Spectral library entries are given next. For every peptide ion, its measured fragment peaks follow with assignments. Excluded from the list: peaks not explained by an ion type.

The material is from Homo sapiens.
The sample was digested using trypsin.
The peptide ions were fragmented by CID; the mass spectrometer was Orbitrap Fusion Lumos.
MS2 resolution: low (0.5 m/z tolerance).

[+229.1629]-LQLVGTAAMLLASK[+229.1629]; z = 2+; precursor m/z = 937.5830
463.26 : 32 <y2>; 471.16 : 46 <b2>
534.37 : 19 <y3>; 556.24 : 31 <a3>
568.05 : 18 <y9++>; 584.49 : 63 <b3>
683.39 : 31 <b4>; 740.39 : 30 <b5>
891.52 : 36 <y6>; 892.37 : 24 <y6 13C>
1191.87 : 100 <y10>; 1290.60 : 27 <y11>
1340.71 : 22 <b11>
Conf.: 95%

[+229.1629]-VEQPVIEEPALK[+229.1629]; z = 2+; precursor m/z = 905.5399
329.33 : 13 <b1>; 376.19 : 21 <y1>
458.16 : 39 <b2>; 489.21 : 24 <y2>
586.19 : 87 <b3>; 587.21 : 8 <b3 13C>
657.39 : 91 <y4>; 683.23 : 16 <b4>
754.38 : 15 <a5>; 768.39 : 10 <y5-H2O>
782.45 : 25 <b5>; 786.27 : 19 <y5>
895.61 : 23 <b6>; 915.44 : 25 <y6>
1024.57 : 24 <b7>; 1127.55 : 8 <y8>
1153.45 : 55 <b8>; 1154.54 : 33 <b8 13C>
1224.67 : 100 <y9>; 1225.84 : 24 <y9 13C>
1321.69 : 12 <b10>; 1352.78 : 12 <y10>
1434.87 : 21 <b11>; 1463.73 : 11 <y11-H2O>
1481.72 : 10 <y11>
Conf.: 99%

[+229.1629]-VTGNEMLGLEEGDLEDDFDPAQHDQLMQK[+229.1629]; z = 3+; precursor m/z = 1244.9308
376.38 : 26 <y1>; 504.40 : 33 <y2>
564.88 : 15 <y7++>; 635.37 : 41 <y3>
713.03 : 100 <y10++>; 748.62 : 20 <y4>
876.48 : 32 <y5>; 974.59 : 20 <b7>
1128.66 : 54 <y7>; 1129.57 : 22 <y7 13C>
1402.61 : 21 <b11>; 1424.69 : 43 <y10>
1425.74 : 18 <y10 13C>; 1429.45 : 37 <b24++>
1431.66 : 85 <a12>; 1539.64 : 16 <y11>
1566.64 : 25 <y25++>; 1574.76 : 44 <b13>
1575.74 : 23 <b13 13C>; 1688.03 : 15 <b14>
Conf.: 99%